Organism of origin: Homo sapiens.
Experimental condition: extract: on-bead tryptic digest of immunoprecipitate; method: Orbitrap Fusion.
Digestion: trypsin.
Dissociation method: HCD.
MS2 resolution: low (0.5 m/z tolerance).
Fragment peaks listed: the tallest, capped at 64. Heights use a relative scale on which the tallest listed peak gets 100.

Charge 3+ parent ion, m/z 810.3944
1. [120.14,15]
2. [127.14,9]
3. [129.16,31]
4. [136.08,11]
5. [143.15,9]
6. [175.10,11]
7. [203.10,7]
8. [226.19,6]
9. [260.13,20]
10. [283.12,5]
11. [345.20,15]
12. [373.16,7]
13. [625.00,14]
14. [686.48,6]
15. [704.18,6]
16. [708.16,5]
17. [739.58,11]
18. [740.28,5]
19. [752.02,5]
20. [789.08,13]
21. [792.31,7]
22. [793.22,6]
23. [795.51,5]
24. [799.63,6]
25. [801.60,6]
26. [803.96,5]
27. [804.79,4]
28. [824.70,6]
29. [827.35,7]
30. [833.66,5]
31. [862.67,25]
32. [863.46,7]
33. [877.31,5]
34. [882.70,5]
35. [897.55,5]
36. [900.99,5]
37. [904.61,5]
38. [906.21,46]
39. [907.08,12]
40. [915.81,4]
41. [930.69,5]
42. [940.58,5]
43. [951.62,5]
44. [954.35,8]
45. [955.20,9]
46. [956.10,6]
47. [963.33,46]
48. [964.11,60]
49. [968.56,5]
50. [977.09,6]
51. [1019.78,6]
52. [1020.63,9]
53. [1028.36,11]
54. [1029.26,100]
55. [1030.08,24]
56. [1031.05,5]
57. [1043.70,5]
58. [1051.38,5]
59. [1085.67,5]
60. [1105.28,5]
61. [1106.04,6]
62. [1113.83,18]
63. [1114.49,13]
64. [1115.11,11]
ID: AMGIMN[+0.9840]SFVNDIFERIAGEASR, probability 70% / AMGIMNSFVN[+0.9840]DIFERIAGEASR, probability 15%
The doubt is over which residue is modified.
Observed mass: 2428.161 Da
Fragment matches (top candidate): Imm-F at 120.14; y1+ at 175.10; b2+ at 203.10; b3+ at 260.13; a4+ at 345.20; b4+ at 373.16; y11++ at 625.00; y13++ at 739.58; y14++ at 789.08; y15++ at 862.67; y16++ at 906.21; y17++ at 963.33; y18++ at 1029.26; y19++ at 1085.67; y20++ at 1113.83